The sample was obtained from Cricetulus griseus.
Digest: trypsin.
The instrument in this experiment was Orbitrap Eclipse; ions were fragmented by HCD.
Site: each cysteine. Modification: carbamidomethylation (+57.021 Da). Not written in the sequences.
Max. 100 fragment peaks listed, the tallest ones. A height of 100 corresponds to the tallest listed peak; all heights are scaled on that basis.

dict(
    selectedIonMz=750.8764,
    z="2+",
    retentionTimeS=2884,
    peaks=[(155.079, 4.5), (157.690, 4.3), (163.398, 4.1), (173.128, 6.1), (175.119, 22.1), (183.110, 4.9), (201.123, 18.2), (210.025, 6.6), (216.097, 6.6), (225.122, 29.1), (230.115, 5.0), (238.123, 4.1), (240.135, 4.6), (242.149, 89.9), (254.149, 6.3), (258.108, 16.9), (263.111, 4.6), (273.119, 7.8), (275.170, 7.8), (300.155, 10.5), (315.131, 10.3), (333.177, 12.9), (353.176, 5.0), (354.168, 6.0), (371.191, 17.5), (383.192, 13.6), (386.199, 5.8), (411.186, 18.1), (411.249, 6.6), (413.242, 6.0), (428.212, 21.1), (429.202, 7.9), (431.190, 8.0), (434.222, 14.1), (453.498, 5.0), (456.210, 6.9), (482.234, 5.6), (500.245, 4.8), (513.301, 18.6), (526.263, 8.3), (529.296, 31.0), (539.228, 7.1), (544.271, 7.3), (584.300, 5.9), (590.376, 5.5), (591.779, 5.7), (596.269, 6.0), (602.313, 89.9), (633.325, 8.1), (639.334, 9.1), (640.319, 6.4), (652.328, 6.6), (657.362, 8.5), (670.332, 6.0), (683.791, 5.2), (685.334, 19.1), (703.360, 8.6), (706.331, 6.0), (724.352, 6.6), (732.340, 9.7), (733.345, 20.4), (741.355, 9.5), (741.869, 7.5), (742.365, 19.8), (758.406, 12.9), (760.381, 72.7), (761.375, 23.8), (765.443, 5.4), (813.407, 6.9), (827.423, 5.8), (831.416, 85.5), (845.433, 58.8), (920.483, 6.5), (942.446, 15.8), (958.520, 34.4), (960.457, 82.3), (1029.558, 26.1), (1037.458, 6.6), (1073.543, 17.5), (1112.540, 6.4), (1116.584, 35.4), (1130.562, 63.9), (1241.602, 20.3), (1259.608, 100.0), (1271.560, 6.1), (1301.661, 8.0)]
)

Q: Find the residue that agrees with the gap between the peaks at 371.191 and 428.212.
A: gap=57.021; residue=glycine (G); residue mass=57.021

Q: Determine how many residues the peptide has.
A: A total of 15 residues.

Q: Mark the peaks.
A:
333.177,y3
434.222,y4
602.313,y6
703.360,y7
760.381,y8
831.416,y9
960.457,y10
1073.543,y11
1130.562,y12
1259.608,y13
242.149,b2
371.191,b3
428.212,b4
670.332,b6
584.300,y6-H2O
813.407,y9-H2O
942.446,y10-H2O
1241.602,y13-H2O
685.334,y14-H2O 2+
225.122,b2-NH3
353.176,b3-H2O
354.168,b3-NH3
411.186,b4-NH3
652.328,b6-H2O
724.352,b7-NH3
741.869,p-H2O 2+
742.365,p-NH3 2+
230.115,AGT internal
258.108,QE internal
300.155,EGL internal
315.131,QEG internal
456.210,PATGE internal

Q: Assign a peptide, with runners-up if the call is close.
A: LQEGLEAGTPATGEK
Confidence in the match: 99%
Close rivals: none